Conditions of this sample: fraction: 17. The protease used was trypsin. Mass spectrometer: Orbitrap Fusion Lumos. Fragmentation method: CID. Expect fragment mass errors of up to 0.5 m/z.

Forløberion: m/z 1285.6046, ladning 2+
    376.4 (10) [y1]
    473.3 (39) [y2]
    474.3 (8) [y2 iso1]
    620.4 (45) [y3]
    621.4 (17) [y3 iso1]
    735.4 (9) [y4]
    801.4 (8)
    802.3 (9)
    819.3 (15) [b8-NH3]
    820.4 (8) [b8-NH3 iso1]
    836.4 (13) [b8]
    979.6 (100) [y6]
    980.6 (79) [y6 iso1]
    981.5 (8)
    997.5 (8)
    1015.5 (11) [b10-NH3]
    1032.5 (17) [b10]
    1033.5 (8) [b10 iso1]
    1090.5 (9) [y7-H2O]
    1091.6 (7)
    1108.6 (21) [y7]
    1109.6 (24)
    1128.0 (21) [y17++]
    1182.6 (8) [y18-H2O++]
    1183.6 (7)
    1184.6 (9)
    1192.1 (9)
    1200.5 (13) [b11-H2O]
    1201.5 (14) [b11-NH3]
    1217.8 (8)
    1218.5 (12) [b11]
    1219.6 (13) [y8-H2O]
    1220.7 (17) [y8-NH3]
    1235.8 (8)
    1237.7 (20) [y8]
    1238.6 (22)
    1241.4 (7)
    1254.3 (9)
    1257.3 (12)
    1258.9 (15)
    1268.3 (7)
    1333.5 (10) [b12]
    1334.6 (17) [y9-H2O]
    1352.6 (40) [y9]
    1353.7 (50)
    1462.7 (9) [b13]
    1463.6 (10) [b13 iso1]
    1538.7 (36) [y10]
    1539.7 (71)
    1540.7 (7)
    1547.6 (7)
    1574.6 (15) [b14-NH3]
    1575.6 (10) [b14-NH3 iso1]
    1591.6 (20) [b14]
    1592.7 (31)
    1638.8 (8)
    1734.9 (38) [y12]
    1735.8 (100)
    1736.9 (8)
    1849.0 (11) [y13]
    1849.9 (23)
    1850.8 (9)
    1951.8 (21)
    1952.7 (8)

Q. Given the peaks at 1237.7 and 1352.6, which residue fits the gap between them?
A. The gap equals 114.9 and corresponds to aspartate (D), which has a residue mass of 115.0.

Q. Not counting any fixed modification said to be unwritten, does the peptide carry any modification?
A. Yes, the peptide carries a TMT 6/10/11-plex tag on K20.

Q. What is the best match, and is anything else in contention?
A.
- TSQGNSFNPVWDEEPFDFPK(tmt), 99%

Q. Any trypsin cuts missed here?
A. No site was missed.